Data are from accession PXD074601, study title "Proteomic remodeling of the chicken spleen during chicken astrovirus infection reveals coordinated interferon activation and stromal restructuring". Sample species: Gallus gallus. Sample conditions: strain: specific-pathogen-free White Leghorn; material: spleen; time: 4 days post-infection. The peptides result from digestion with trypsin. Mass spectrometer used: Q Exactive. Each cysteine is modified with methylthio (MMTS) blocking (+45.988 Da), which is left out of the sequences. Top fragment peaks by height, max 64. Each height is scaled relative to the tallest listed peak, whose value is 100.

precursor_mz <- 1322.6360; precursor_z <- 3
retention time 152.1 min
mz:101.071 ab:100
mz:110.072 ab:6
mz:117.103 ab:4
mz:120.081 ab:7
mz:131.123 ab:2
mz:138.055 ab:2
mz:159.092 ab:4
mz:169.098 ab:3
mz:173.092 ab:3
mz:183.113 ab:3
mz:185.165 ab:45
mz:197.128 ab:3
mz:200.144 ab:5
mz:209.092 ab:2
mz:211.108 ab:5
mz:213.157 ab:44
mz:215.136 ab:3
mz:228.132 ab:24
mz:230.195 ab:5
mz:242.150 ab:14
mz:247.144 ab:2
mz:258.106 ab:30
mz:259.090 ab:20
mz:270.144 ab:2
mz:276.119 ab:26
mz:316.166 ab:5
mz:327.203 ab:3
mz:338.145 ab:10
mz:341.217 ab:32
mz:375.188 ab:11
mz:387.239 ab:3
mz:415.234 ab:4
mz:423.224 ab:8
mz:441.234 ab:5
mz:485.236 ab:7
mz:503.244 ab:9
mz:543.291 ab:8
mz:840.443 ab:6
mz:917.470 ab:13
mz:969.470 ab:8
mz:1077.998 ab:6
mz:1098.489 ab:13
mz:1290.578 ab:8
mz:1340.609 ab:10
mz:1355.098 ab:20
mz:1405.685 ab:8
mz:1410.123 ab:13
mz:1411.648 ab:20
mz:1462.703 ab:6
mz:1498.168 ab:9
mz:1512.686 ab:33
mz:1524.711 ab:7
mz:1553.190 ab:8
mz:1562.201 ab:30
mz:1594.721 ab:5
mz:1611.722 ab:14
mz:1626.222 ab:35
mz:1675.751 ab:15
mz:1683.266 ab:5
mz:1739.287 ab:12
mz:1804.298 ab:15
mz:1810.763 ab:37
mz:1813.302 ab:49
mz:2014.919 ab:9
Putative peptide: VLQPELTATNIEWIHGCPPPYHTFEEPAFVQVQE
Estimated probability: 60%
Runners-up: another sequence or form 40%
Annotated peaks: y2 (276.119); y3 (375.188); y4 (503.244); y8 (917.470); y17 (2014.919); b2 (213.157); b3 (341.217); y2-H2O (258.106); y2-NH3 (259.090); y4-H2O (485.236); y12-H2O (1405.685); y25-H2O++ (1498.168); a2 (185.165); int. PAF (316.166); int. VQV (327.203); int. PAFV (415.234); int. PELT (441.234); int. PAFVQ (543.291); immonium Q (101.071); immonium H (110.072); immonium F (120.081); immonium W (159.092)